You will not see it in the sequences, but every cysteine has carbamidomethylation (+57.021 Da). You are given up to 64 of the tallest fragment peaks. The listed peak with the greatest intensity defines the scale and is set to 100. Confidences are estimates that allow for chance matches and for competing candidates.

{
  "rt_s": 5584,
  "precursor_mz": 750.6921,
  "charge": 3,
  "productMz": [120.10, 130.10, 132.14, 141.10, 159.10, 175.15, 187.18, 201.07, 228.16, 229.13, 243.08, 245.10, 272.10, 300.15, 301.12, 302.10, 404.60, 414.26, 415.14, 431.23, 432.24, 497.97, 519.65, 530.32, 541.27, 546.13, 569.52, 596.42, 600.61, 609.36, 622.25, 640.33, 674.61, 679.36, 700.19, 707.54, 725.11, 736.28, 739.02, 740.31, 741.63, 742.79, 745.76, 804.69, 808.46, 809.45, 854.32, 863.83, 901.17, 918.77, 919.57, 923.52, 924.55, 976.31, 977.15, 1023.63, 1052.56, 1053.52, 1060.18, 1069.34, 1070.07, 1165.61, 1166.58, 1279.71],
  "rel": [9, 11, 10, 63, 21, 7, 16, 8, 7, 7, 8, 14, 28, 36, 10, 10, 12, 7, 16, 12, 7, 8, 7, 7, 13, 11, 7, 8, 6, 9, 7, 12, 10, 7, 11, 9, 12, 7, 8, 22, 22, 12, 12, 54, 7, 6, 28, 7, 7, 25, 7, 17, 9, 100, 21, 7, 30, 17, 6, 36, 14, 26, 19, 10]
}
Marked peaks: 175.15 y1, 808.46 y6, 923.52 y7, 1052.56 y8, 1165.61 y9, 740.31 y12²⁺, 804.69 y13²⁺, 854.32 y14²⁺, 918.77 y15²⁺, 976.31 y16²⁺, 1069.34 y17²⁺, 300.15 b2, 414.26 y3-H2O, 1060.18 y17-H2O²⁺, 901.17 b15-H2O²⁺, 120.10 immonium F, 159.10 immonium W, 924.55 y7+i, 1053.52 y8+i, 1166.58 y9+i
Candidate peptides:
1. IWDEVEAELLEDFDNKER - 99%
Calculated monoisotopic mass: 2249.0488 Da
Explained intensity: 48%
Bond coverage: 11 of 17
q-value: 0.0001
Order taken from the database: A7-L9, F13-E17

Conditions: Sample source (organism): Methylorubrum extorquens PA1. Conditions of this sample: strain: PA1; material: bacterial cells; setting: in planta (Arabidopsis thaliana phyllosphere). Digestion of the proteins employed trypsin. How were the spectra acquired? On Orbitrap Fusion, using HCD. Fragment m/z values are accurate only to about 0.5.